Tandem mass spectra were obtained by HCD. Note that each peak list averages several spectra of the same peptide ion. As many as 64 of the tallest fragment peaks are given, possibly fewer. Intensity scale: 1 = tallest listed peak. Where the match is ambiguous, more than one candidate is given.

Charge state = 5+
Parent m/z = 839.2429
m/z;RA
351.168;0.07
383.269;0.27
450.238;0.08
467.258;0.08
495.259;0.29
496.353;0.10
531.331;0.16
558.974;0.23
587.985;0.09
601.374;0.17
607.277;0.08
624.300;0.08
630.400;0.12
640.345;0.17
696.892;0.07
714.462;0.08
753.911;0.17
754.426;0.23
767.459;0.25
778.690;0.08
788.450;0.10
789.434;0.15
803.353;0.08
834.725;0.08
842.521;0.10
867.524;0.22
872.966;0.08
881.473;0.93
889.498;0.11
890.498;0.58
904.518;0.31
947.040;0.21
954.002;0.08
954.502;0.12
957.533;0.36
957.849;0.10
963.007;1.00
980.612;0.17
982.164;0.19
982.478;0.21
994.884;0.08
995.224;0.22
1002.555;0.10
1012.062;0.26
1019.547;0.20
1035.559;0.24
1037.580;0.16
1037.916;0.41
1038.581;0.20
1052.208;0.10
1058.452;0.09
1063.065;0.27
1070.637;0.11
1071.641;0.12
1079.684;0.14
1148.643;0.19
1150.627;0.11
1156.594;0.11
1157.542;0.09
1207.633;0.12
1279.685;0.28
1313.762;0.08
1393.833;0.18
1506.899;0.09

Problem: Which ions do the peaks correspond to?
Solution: y5 531.331, y6 630.400, y7 767.459, y8 904.518, y9 1035.559, y10 1148.643, y11 1279.685, y11^2 640.345, y12^2 696.892, y13^2 753.911, y14^2 789.434, y15^3 558.974, y16^2 881.473, y16^3 587.985, y17^2 963.007, y18^2 1019.547, y19^2 1063.065, b4 383.269, b5 496.353, b8 867.524, b9 980.612, b10 1079.684, b13 1393.833, y16-17^2 872.966, y17-18^2 954.002, b22-17^2 1207.633, y17-18^2+i 954.502

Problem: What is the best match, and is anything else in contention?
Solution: GLVLIEELLVKEGIMDEGESLYSPANIMLMHHVTAALR (99%)